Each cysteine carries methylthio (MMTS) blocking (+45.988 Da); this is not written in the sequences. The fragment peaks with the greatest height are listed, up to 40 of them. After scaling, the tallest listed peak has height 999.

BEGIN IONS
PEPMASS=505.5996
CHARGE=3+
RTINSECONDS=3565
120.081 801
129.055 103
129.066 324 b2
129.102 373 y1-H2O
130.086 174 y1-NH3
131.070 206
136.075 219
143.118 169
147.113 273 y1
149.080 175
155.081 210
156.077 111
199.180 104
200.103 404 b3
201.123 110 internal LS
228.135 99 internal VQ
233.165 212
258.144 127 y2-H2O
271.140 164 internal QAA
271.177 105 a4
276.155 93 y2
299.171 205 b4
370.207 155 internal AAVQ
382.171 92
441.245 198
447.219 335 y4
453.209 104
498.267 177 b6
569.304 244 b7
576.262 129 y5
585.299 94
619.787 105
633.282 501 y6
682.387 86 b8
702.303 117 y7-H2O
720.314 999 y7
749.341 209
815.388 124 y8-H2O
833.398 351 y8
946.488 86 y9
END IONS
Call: GAAVQAAILSGEGNEK - almost certain
Monoisotopic mass: 1513.7736 Da | Error: +2.2 ppm | Intensity explained: 65% | Observed mass: 1513.777 Da | Specificity: one end was not made by the enzyme | Stretches of unproven order: G1-A2, Q5-A6, G13-N14

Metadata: The analysed material came from Marchantia polymorpha. Protein digestion was performed with trypsin. The instrument in this experiment was Orbitrap Exploris 480; ions were fragmented by HCD.